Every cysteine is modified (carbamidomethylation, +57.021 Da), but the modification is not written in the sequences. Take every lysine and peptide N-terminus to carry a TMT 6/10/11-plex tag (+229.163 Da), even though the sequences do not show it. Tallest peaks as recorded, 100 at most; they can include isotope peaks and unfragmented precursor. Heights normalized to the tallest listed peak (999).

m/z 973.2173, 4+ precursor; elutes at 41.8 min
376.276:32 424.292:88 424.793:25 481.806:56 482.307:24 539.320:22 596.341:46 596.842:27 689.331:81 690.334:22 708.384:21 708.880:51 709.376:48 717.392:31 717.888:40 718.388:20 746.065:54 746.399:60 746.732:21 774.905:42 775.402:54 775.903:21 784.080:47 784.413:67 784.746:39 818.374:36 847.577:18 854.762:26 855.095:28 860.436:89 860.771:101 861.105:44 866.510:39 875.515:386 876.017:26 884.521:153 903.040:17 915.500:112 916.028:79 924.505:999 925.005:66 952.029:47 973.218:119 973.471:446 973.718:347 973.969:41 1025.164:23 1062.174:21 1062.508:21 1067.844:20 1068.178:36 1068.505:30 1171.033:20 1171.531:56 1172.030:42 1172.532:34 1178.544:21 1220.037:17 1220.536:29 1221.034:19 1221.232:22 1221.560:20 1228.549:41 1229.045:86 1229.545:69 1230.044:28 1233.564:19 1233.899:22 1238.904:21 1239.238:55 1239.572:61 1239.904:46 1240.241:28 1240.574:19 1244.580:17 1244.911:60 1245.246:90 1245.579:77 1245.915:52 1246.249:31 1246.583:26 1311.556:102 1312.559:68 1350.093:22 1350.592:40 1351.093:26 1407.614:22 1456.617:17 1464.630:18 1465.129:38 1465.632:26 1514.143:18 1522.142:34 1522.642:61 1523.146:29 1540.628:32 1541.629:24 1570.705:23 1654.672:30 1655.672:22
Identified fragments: 376.276 is y1 +K; 847.577 is y3 +NK; 424.292 is y3²⁺; 481.806 is y4²⁺ +D; 539.320 is y5²⁺ +D; 596.341 is y6²⁺ +N; 717.392 is y8²⁺ +QN; 774.905 is y9²⁺ +D; 746.065 is y13³⁺; 784.080 is y14³⁺ +N; 860.436 is y16³⁺ +N[Deamidated]N; 1067.844 is y21³⁺; 689.331 is b5; 818.374 is b6 +E; 1311.556 is b10; 1540.628 is b12 +N[Deamidated]N; 1654.672 is b13 +N; 1171.531 is b17²⁺; 1229.045 is b18²⁺ +D; 1350.093 is b20²⁺ +QN; 1464.630 is b22²⁺ +ND; 1522.142 is b23²⁺ +D; 708.384 is y8-H2O²⁺; 708.880 is y8-NH3²⁺; 1220.037 is b18-H2O²⁺; 1220.536 is b18-NH3²⁺; 973.218 is prec⁴⁺; 424.793 is y3²⁺ isotope; 482.307 is y4²⁺ isotope; 596.842 is y6²⁺ isotope; 690.334 is b5 isotope; 709.376 is y8-NH3²⁺ isotope; 717.888 is y8²⁺ isotope; 718.388 is y8²⁺ 2nd isotope; 746.399 is y13³⁺ isotope; 746.732 is y13³⁺ 2nd isotope; 775.402 is y9²⁺ isotope; 775.903 is y9²⁺ 2nd isotope; 784.413 is y14³⁺ isotope; 784.746 is y14³⁺ 2nd isotope; 860.771 is y16³⁺ isotope; 861.105 is y16³⁺ 2nd isotope; 973.471 is prec⁴⁺ isotope; 973.718 is prec⁴⁺ 2nd isotope; 973.969 is prec⁴⁺ 3rd isotope; 1068.178 is y21³⁺ isotope; 1068.505 is y21³⁺ 2nd isotope; 1172.030 is b17²⁺ isotope; 1172.532 is b17²⁺ 2nd isotope; 1221.034 is b18-NH3²⁺ isotope; 1229.545 is b18²⁺ isotope; 1230.044 is b18²⁺ 2nd isotope; 1312.559 is b10 isotope; 1350.592 is b20²⁺ isotope; 1351.093 is b20²⁺ 2nd isotope; 1465.129 is b22²⁺ isotope; 1465.632 is b22²⁺ 2nd isotope; 1522.642 is b23²⁺ isotope; 1523.146 is b23²⁺ 2nd isotope; 1541.629 is b12 isotope; 1655.672 is b13 isotope
Possible identities:
1. EGSADEYSQDN[Deamidated]NNNKTDDQNNDDNKK: leaning
2. EGSADEYSQDNN[Deamidated]NNKTDDQNNDDNKK: doubtful
The doubt is over which residue is modified.
Protein: Rhoptry protein (PF3D7_1229300, Q8I5C6) | Observed mass: 3888.840 Da

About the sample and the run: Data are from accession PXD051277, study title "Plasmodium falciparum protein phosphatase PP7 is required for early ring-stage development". Sampled organism(s): Plasmodium falciparum 3D7. Proteolysis: trypsin. The instrument was Orbitrap Eclipse, and the fragmentation method was CID.